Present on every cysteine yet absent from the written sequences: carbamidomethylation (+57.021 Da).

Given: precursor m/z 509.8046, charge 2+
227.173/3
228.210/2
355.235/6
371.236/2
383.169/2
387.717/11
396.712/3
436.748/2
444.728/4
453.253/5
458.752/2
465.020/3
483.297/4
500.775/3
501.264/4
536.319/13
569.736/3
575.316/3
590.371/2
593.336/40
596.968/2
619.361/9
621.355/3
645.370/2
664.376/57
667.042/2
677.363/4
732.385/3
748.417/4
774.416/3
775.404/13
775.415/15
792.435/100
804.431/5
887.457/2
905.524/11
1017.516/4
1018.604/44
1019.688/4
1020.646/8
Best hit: ILQAGFK(hib)R [probable, 90%]
Elemental formula: C47H79N13O12
Calculated mass: 1017.5971 Da
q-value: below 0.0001
Protein's organism: Mus musculus
Observed mass: 1017.595 Da
Stretches of unproven order: F6-R8
Annotation: 536.319 y3, 593.336 y4, 664.376 y5, 792.435 y6, 905.524 y7, 227.173 b2, 355.235 b3, 483.297 b5, 775.415 y6-17, 1018.604 parent

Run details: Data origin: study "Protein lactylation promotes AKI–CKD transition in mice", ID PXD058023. The analysed material came from Mus musculus. Sample conditions: material: kidney. Cleaved with trypsin. What were the spectra measured on? timsTOF Pro. The peak lists were processed by MaxQuant, which moves fragments of known charge to their 1+ m/z.